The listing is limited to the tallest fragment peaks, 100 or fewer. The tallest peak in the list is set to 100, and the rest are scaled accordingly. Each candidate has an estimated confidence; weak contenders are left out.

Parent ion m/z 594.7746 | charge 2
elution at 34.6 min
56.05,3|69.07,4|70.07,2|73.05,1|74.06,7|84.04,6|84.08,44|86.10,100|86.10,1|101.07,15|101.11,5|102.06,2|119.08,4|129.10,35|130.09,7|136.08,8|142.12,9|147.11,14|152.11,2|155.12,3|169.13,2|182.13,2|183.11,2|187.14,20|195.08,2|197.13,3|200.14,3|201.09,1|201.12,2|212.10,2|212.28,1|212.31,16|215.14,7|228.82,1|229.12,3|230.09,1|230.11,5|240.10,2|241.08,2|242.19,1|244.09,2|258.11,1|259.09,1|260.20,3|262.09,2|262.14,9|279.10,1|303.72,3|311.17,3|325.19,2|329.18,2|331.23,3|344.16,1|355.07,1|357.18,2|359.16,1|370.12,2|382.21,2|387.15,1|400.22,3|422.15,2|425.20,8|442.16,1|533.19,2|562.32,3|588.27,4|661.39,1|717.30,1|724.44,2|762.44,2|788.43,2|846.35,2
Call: ITQEEYYDK
How sure: 0.99
Molecular formula: C53H77N11O20
Mass error: +0.0 ppm
Backbone bonds with an ion: 7 of 8
Protein match: Foldase protein PrsA (prsA, A0ABM9MS24)
Location: 37-45
Peak assignments: [(86.10, "Imm-L/I"), (84.08, "Imm-K-NH3"), (129.10, "y1-H2O"), (187.14, "a2"), (101.07, "Imm-Q"), (147.11, "y1"), (262.14, "y2"), (425.20, "y3"), (136.08, "Imm-Y"), (215.14, "b2"), (74.06, "Imm-T"), (130.09, "y1-NH3"), (84.04, "Imm-E-H2O"), (101.11, "Imm-K"), (230.11, "internal TQ"), (588.27, "y4"), (197.13, "b2-H2O"), (212.10, "internal TQ-H2O"), (240.10, "internal QE-H2O"), (241.08, "internal EE-H2O"), (102.06, "Imm-E"), (846.35, "y6"), (325.19, "b3-H2O"), (422.15, "internal EEY"), (717.30, "y5"), (387.15, "internal QEE"), (442.16, "internal YYD"), (259.09, "internal EE"), (359.16, "y5++"), (279.10, "internal YD"), (258.11, "internal QE")]

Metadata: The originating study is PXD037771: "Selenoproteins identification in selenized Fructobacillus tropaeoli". The sample was taken from Fructobacillus tropaeoli. Conditions of this sample: strain: CRL 2034; material: cell-free extract; medium: MRSf; time: 24 h growth; extract: size-exclusion chromatography selenium peak fraction, trypsin digest. Enzymatic digestion was performed using trypsin. MS instrument: Q Exactive HF | fragmentation: HCD.